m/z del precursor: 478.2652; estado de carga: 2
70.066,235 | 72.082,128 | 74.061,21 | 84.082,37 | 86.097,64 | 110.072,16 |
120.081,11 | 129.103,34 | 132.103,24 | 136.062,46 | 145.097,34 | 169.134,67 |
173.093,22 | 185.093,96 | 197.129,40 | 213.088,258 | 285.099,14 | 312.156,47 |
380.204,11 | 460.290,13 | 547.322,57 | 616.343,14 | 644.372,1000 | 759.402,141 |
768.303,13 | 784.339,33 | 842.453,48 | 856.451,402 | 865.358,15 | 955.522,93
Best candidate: VPDPSTRAL, 99%
Monoisotopic mass: 954.5134 Da | Precursor error: +2.5 ppm | Matched intensity: 89% | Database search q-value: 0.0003 | From protein: Voltage-gated monoatomic cation channel TMEM109 (TMEM109, Q9BVC6) | Protein positions: 179-187 | Organism: Homo sapiens
Assigned peaks:
70.066,235 = imm P | 72.082,128 = imm V | 74.061,21 = imm T | 84.082,37 = unknown | 86.097,64 = imm L/I | 110.072,16 = unknown |
120.081,11 = unknown | 129.103,34 = unknown | 132.103,24 = y1 | 136.062,46 = unknown | 145.097,34 = unknown | 169.134,67 = a2 |
173.093,22 = unknown | 185.093,96 = int(PS) | 197.129,40 = b2 | 213.088,258 = int(PD) | 285.099,14 = unknown | 312.156,47 = b3 |
380.204,11 = y7(2+) | 460.290,13 = y4 | 547.322,57 = y5 | 616.343,14 = unknown | 644.372,1000 = y6 | 759.402,141 = y7 |
768.303,13 = unknown | 784.339,33 = unknown | 842.453,48 = unknown | 856.451,402 = y8 | 865.358,15 = unknown | 955.522,93 = prec

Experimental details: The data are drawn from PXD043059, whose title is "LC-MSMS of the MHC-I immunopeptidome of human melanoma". Source species: Homo sapiens. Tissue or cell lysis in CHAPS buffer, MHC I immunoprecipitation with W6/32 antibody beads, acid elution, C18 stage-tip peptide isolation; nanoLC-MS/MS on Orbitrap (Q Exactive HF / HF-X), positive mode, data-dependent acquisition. Recorded for this sample: extract: MHC class I immunoprecipitated peptides. The peptides went into the measurement without being digested by a protease.